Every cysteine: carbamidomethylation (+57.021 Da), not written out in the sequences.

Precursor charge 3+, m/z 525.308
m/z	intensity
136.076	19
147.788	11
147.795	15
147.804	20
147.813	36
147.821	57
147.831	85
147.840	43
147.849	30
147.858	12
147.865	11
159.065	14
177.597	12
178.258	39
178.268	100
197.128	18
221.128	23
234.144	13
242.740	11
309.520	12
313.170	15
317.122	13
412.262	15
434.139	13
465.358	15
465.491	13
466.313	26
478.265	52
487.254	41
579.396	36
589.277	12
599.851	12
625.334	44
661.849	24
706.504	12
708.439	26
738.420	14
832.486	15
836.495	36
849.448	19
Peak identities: y2 = 234.144 | y4 = 478.265 | y5 = 625.334 | y5++ = 313.170 | y6 = 738.420 | b4 = 466.313 | b5 = 579.396 | b6 = 708.439 | b7 = 836.495 | y7-NH3 = 849.448
Candidate sequences:
  IRPVIEQIFPFSK (0.99)
Modifications: none; Chemical formula: C76H120N18O18; Calculated monoisotopic mass: 1572.9028 Da; Bonds covered: 7 of 12

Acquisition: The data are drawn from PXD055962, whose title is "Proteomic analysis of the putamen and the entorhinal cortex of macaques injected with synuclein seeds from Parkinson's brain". Sample details: organism: Papio (baboon). The protease here was trypsin. Note that the data were acquired on Orbitrap Fusion Lumos with HCD fragmentation.